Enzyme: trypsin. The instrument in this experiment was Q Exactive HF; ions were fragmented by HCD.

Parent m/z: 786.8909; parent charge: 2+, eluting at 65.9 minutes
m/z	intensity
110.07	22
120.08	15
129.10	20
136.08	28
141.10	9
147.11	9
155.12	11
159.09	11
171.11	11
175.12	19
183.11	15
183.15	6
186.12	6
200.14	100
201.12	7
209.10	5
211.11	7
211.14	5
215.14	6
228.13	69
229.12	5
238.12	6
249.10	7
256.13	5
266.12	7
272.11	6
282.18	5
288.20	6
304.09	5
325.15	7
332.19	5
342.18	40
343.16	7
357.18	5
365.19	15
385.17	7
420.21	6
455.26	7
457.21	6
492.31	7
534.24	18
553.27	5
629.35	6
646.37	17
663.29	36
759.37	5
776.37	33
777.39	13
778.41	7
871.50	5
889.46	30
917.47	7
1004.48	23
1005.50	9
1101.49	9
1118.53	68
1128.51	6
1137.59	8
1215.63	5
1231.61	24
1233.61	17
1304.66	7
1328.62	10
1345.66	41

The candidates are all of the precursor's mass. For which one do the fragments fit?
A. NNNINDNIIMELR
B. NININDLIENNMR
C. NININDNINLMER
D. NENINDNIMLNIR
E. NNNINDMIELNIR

Option B. Matched ions (b and y): 2 for A, 13 for B, 9 for C, 3 for D and 2 for E.

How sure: confident
Fragment matches: 175.12 = y1; 200.14 = a2; 201.12 = int DL-CO; 211.11 = b2-NH3; 228.13 = b2; 229.12 = int DL; 325.15 = b3-NH3; 342.18 = b3; 343.16 = int IND; 357.18 = int IEN; 420.21 = y3; 455.26 = b4; 457.21 = int NIND; 534.24 = y4; 663.29 = y5; 776.37 = y6; 889.46 = y7; 1004.48 = y8; 1118.53 = y9; 1231.61 = y10; 1328.62 = y11-NH3; 1345.66 = y11